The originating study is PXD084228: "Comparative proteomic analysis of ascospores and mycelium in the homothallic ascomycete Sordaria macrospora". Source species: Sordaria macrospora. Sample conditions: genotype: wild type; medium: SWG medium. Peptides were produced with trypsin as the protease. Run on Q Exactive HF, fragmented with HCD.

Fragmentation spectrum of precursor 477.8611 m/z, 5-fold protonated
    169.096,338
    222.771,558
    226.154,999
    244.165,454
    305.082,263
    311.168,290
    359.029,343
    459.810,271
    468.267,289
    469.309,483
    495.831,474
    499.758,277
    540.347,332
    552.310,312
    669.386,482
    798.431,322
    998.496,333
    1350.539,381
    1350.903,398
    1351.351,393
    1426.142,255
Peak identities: {"y2+ +PK": 244.165, "y4+ +PK": 469.309, "y5+ +A": 540.347, "y6+ +E": 669.386, "y7+ +E": 798.431, "y9++ +AE": 499.758, "b10++": 468.267, "b12++ +PA": 552.310, "y2-H2O+": 226.154, "b3-H2O+": 311.168, "int AP": 169.096}
Candidate sequences:
  KAEAPKPAAAPAAAAAAEEEAPKPK (prob. 90%)
Modified residues: none | Elemental formula: C105H173N29O34 | Mass error: -0.4 ppm | Intensity explained: 56% | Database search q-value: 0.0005 | From protein: Uncharacterized protein (SMACR_02671, A0A8S9A356) | Taxon: Sordaria macrospora | Order not shown by the fragments: K1-A10, P11-A12, A17-E18, P22-K23, P24-K25